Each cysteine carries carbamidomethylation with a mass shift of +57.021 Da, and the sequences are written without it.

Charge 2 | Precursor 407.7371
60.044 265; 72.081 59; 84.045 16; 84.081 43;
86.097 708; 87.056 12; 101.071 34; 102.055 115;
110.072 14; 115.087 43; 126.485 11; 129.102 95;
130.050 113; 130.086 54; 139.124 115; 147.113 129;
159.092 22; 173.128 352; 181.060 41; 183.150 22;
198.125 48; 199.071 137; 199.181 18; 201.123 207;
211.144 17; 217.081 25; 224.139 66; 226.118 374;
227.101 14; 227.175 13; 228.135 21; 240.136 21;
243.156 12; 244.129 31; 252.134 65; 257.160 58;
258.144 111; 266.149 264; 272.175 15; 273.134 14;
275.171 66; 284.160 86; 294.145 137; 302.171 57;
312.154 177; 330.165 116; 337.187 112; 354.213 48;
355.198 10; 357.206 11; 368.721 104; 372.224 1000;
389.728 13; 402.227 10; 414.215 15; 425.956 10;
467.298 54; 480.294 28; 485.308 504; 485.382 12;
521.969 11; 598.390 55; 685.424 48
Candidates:
  (+42.01)-SSLLPQK - very high
Modifications: acetylation on the N-terminus
Chemical formula: C36H63N9O12
Calculated mass: 813.4596 Da
Error: +0.0 ppm
Bonds covered: 6 of 6
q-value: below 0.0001
Order not shown by the fragments: none
Marked peaks: 60.044: imm. S | 84.045: imm. Q-NH3 | 84.081: imm. K-NH3 | 86.097: imm. L/I | 101.071: imm. Q | 102.055: a1+ | 129.102: y1-H2O+ | 130.050: b1+ | 130.086: y1-NH3+ | 147.113: y1+ | 173.128: internal-SL-CO | 183.150: internal-LP-CO | 198.125: internal-PQ-CO | 199.071: b2-H2O+ | 199.181: internal-LL-CO | 201.123: internal-SL | 211.144: internal-LP | 217.081: b2+ | 226.118: internal-PQ | 227.175: internal-LL | 243.156: y4++ | 257.160: y2-H2O+ | 258.144: y2-NH3+ | 275.171: y2+ | 302.171: a3+ | 312.154: b3-H2O+ | 330.165: b3+ | 354.213: y3-H2O+ | 355.198: y3-NH3+ | 372.224: y3+ | 467.298: y4-H2O+ | 485.308: y4+ | 598.390: y5+ | 685.424: y6+

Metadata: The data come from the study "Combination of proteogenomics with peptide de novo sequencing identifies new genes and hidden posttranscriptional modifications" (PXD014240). Organism: Sordaria macrospora. The sample: strain: R19027 (wild type); genotype: wild type; genome: PRJNA391581; material: mycelium; time: 7 days; medium: BMM liquid medium; method: trypsin digestion, pH 8. The digestion used trypsin.